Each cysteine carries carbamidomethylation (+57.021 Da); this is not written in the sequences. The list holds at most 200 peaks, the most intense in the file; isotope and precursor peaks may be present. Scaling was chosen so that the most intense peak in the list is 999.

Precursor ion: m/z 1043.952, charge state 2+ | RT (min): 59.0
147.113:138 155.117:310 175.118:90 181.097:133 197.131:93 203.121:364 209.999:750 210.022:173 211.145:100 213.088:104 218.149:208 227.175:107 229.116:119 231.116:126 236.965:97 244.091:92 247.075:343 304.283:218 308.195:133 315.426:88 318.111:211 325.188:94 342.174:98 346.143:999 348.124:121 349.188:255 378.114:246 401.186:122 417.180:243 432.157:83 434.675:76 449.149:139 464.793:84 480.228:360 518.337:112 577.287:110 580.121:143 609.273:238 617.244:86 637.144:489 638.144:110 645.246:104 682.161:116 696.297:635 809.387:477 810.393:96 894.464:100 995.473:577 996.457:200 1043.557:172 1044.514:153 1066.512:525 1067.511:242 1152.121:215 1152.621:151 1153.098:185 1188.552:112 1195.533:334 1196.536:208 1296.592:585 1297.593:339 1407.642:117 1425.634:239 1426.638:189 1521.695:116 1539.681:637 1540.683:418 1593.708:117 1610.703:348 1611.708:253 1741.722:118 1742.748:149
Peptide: VMDMANETEAWLSEMMAK
Estimated confidence: 99%
Elemental formula: C87H139N21O30S4; Explained intensity: 63%; Cleavages seen: 16 of 17; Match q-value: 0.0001; Protein: DnaK family protein (TGGT1_219310, S7V1R0); Protein positions: 720-737; Taxon: Toxoplasma gondii; Measured neutral mass: 2085.889 Da; Stretches of unproven order: V1-M2
Ion assignments: 147.113 [y1 +K] | 218.149 [y2 +A] | 349.188 [y3 +M] | 480.228 [y4 +M] | 609.273 [y5 +E] | 696.297 [y6 +S] | 809.387 [y7 +L] | 995.473 [y8 +W] | 1066.512 [y9 +A] | 1195.533 [y10 +E] | 1296.592 [y11 +T] | 1425.634 [y12 +E] | 1539.681 [y13 +N] | 1610.703 [y14 +A] | 231.116 [b2 +VM] | 346.143 [b3 +D] | 1407.642 [y12-H2O] | 1593.708 [y14-NH3] | 645.246 [b6-NH3] | 203.121 [a2] | 244.091 [NE internal] | 247.075 [MD internal] | 318.111 [DMA internal] | 348.124 [SEM internal] | 378.114 [MDM internal] | 432.157 [DMAN internal] | 449.149 [MDMA internal] | 810.393 [y7 M+1] | 1067.511 [y9 M+1] | 1196.536 [y10 M+1] | 1297.593 [y11 M+1] | 1426.638 [y12 M+1] | 1540.683 [y13 M+1] | 1611.708 [y14 M+1]

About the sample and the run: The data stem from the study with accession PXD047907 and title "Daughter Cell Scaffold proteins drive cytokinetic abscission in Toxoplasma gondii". Material from Toxoplasma gondii GT1 was analysed. Experimental condition: material: tachyzoites. Proteins were digested with trypsin. The mass spectrometer used for acquisition was Q Exactive.